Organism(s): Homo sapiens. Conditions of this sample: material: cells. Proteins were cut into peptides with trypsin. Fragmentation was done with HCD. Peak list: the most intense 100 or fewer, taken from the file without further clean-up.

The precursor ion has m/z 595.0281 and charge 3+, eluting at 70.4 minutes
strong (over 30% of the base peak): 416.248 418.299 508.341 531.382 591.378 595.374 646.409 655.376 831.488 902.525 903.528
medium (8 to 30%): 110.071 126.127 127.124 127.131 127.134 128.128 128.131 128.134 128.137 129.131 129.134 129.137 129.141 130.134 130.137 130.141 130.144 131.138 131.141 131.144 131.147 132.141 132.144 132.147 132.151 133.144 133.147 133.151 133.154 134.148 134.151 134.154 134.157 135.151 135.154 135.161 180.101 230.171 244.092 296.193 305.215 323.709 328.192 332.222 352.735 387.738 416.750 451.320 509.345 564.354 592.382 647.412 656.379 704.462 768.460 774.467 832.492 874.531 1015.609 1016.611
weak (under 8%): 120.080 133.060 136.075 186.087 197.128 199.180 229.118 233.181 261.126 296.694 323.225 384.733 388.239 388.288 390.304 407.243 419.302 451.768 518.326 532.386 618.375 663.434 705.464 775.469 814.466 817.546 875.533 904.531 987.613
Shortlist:
* (+304.21)-LLDQGALLM(+15.99)GK(+304.21), 0.99
PTMs: a TMTpro tag on the N-terminus, oxidation on M9 and a TMTpro tag on K11
Chemical formula: C67[13C]14H141N15[15N]4O22S
Theoretical neutral mass: 1782.0570 Da
Mass error: +3.0 ppm
Backbone bonds with an ion: 10 of 10
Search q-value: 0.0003
From protein: Glutamyl-tRNA(Gln) amidotransferase subunit A, mitochondrial (QRSL1, Q9H0R6)
Protein positions: 108-118
Fragment annotation:
126.127  reporter
127.124  reporter
127.131  reporter
127.134  reporter
128.128  reporter
128.131  reporter
128.134  reporter
128.137  reporter
129.131  reporter
129.134  reporter
129.137  reporter
129.141  reporter
130.134  reporter
130.137  reporter
130.141  reporter
130.144  reporter
131.138  reporter
131.141  reporter
131.144  reporter
131.147  reporter
132.141  reporter
132.144  reporter
132.147  reporter
132.151  reporter
133.144  reporter
133.147  reporter
133.151  reporter
133.154  reporter
134.148  reporter
134.151  reporter
134.154  reporter
134.157  reporter
135.151  reporter
135.154  reporter
135.161  reporter
186.087  QG internal
229.118  LD internal
244.092  DQ internal
261.126  LM(+15.99) internal
296.193  y3-CH4SO²⁺
296.694  y3-CH4SO²⁺ isotope
305.215  intact tag
328.192  y3²⁺
352.735  y4-CH4SO²⁺
384.733  y4²⁺
390.304  a1
418.299  b1
419.302  b1 isotope
451.320  y1
508.341  y2
509.345  y2 isotope
531.382  b2
532.386  b2 isotope
591.378  y3-CH4SO
592.382  y3-CH4SO isotope
646.409  b3
647.412  b3 isotope
655.376  y3
656.379  y3 isotope
704.462  y4-CH4SO
705.464  y4-CH4SO isotope
768.460  y4
774.467  b4
775.469  b4 isotope
814.466  b5-NH3
817.546  y5-CH4SO
831.488  b5
832.492  b5 isotope
874.531  a6
875.533  a6 isotope
902.525  b6
903.528  b6 isotope
904.531  b6 2nd isotope
987.613  a7
1015.609  b7
1016.611  b7 isotope